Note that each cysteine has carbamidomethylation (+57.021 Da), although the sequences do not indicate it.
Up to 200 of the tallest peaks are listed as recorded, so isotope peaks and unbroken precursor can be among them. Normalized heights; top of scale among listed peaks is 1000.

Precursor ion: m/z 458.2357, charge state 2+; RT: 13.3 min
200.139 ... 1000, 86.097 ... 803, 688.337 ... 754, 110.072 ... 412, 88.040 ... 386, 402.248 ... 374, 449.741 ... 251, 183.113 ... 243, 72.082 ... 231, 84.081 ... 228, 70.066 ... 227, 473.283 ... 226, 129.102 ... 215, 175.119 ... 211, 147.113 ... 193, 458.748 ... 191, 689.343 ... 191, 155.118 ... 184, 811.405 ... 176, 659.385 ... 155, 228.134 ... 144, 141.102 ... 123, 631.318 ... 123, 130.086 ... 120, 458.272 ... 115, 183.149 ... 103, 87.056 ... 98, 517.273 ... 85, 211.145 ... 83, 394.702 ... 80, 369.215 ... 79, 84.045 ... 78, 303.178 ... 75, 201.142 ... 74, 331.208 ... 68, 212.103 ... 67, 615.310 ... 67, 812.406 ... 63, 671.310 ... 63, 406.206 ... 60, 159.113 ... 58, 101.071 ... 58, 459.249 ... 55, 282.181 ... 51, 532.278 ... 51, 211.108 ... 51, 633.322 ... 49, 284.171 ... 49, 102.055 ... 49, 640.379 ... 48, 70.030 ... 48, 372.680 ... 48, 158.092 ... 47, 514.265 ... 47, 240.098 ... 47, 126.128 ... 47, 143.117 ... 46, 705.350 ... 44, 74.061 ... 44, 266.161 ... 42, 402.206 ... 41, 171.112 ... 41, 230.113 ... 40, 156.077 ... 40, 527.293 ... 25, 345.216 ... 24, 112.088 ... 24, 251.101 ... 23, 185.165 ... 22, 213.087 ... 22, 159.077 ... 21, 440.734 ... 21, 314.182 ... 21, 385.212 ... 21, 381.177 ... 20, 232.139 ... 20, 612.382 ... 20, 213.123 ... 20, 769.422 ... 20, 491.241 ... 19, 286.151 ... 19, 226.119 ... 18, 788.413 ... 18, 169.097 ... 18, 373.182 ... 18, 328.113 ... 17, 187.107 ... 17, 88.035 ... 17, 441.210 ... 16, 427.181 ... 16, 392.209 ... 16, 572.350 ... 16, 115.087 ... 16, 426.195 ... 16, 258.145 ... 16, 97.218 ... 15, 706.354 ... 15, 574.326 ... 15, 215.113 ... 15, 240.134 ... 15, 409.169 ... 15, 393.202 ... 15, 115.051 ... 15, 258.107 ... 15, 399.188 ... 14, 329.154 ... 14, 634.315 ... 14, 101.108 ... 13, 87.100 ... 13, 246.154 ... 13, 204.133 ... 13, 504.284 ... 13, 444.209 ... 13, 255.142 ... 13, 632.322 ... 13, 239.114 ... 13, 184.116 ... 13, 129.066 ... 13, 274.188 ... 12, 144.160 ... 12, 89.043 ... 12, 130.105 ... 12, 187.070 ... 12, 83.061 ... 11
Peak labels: 175.119 -> y1; 274.188 -> y2; 331.208 -> y3; 402.248 -> y4; 517.273 -> y5; 631.318 -> y6; 688.337 -> y7; 228.134 -> b2; 158.092 -> y1-NH3; 314.182 -> y3-NH3; 671.310 -> y7-NH3; 392.209 -> y8-H2O++; 211.108 -> b2-NH3; 87.056 -> a1; 200.139 -> a2; 101.071 -> int AG-CO; 129.066 -> int AG; 143.117 -> int LG-CO; 159.077 -> int DA-CO; 171.112 -> int LG; 187.070 -> int DA; 72.082 -> imm(V); 86.097 -> imm(L/I); 88.040 -> imm(D); 112.088 -> imm(R-NH3); 87.100 -> imm(L/I) isotope; 89.043 -> imm(D) isotope; 201.142 -> a2 isotope; 632.322 -> y6 isotope; 689.343 -> y7 isotope
Candidates, best first:
1. NLGNDAGVR | confident
Mods: none; Formula: C36H62N14O14; Precursor mass error: -0.2 ppm; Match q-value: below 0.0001; Source protein: Organic hydroperoxide resistance protein (ohr, Q1DEK0); Position in protein: 77-85; Organism: Myxococcus xanthus
Probably mixed in: QESVAVAGR, charge 2, m/z 458.75; its peaks: 232.139 -> y2; 258.107 -> b2; 303.178 -> y3; 444.209 -> b4; 473.283 -> y5; 572.350 -> y6; 659.385 -> y7

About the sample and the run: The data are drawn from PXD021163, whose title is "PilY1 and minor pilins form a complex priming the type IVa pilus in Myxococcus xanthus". In terms of species, the sample is from Myxococcus xanthus DK 1622. Experimental condition: strain: DK1622 derivative. Enzymatic digestion was performed using trypsin. The instrument was Q Exactive.